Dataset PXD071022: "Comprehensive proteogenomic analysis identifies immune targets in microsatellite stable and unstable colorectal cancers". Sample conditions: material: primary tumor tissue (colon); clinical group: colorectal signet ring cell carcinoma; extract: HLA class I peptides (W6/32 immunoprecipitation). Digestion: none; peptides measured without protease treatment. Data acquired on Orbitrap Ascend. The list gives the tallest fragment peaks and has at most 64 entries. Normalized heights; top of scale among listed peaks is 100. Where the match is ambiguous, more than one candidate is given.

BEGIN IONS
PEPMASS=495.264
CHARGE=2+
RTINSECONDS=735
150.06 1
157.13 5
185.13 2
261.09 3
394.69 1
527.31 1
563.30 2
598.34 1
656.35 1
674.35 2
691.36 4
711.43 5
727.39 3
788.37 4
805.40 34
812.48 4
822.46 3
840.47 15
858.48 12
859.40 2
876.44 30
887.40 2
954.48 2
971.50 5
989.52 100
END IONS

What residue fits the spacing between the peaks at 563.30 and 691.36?
The step is 128.06; glutamine (Q) has residue mass 128.06 and matches it.

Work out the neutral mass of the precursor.
It comes to 988.513 Da, via (m/z − 1.00728) × 2.

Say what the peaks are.
150.06 (y1), 563.30 (y4), 691.36 (y5), 805.40 (y6), 876.44 (y7), 185.13 (b2), 711.43 (b6), 840.47 (b7), 261.09 (y2-18), 788.37 (y6-17), 394.69 (y6-17^2), 822.46 (b7-18), 157.13 (a2), 812.48 (a7), 989.52 (precursor), 527.31 (internal-NQRK)

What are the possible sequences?
LANQRKEM
P(correct): 0.99

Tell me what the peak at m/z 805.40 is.
The ion y6 accounts for m/z 805.40: the last 6 residues (NQRKEM), charge 1+.